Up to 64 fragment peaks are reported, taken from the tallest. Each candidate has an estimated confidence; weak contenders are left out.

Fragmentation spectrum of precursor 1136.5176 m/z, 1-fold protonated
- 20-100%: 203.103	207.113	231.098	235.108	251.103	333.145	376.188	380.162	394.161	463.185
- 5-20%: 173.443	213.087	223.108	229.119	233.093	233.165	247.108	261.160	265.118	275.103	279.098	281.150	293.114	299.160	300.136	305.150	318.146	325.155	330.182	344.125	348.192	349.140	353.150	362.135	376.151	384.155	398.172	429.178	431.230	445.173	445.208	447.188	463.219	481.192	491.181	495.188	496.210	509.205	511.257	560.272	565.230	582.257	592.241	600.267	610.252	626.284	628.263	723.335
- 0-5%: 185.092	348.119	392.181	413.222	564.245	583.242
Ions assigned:
203.103 → a2
231.098 → b2
281.150 → y2
330.182 → SFL-H2O internal
348.192 → SFL internal
376.188 → FLD internal
380.162 → YSF-H2O internal
392.181 → LDY internal
394.161 → b3
398.172 → YSF internal
463.185 → b4-H2O
463.219 → SFLD internal
481.192 → b4
511.257 → YSFL internal
600.267 → a5
610.252 → b5-H2O
628.263 → b5
723.335 → b6-H2O
Suggested sequence: TEYSFLDYV (99%)
PTMs: none
Formula: C54H73N9O18
Calculated mass: 1135.5074 Da
Error: +2.6 ppm
Matched intensity: 44%
Cleavages seen: 5 of 8
Protein: Copine-1 (CPNE1, Q99829)
Position in protein: 270-278
Organism: Homo sapiens
Observed mass: 1135.510 Da

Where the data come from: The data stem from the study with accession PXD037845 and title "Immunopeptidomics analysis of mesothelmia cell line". Sample source (organism): Homo sapiens. Data were acquired on peptides that had not been treated with a protease. MS instrument: Orbitrap Fusion.